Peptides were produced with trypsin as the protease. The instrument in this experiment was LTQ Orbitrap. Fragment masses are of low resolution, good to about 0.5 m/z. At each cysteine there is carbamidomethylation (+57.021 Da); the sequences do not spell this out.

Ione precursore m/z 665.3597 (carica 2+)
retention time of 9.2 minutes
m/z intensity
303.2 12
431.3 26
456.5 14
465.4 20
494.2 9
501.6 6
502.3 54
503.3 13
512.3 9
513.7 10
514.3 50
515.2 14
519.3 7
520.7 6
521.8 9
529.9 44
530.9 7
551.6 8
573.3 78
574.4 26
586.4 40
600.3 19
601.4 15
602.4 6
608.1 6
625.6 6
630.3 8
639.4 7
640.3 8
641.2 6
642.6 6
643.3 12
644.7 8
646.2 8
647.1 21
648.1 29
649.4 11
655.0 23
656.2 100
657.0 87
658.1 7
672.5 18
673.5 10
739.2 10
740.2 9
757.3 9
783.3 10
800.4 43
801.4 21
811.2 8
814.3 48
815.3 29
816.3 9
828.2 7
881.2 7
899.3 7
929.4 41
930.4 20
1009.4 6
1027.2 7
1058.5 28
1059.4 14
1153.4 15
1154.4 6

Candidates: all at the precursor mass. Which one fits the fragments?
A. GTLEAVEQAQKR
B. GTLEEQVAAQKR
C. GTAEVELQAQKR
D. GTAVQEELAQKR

B, peptide GTLEEQVAAQKR.

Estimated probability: 99%
Ion assignments:
m/z 656.2: parent-H2O++
m/z 573.3: y5
m/z 502.3: y4
m/z 529.9: y9++ or b5
m/z 800.4: y7
m/z 929.4: y8
m/z 586.4: y10++
m/z 1058.5: y9
m/z 574.4: y5 isotope
m/z 431.3: y3
m/z 801.4: y7 isotope
m/z 930.4: y8 isotope
m/z 465.4: y8++
m/z 672.5: y6
m/z 1059.4: y9 isotope
m/z 503.3: y4 isotope
m/z 303.2: y2
m/z 739.2: b7-H2O
m/z 783.3: y7-NH3
m/z 673.5: y6 isotope
m/z 757.3: b7
m/z 512.3: b5-H2O
m/z 640.3: b6-H2O
m/z 811.2: b8-NH3
m/z 630.3: a6
m/z 899.3: b9
m/z 828.2: b8
m/z 881.2: b9-H2O
m/z 1009.4: b10-H2O
m/z 520.7: y9-H2O++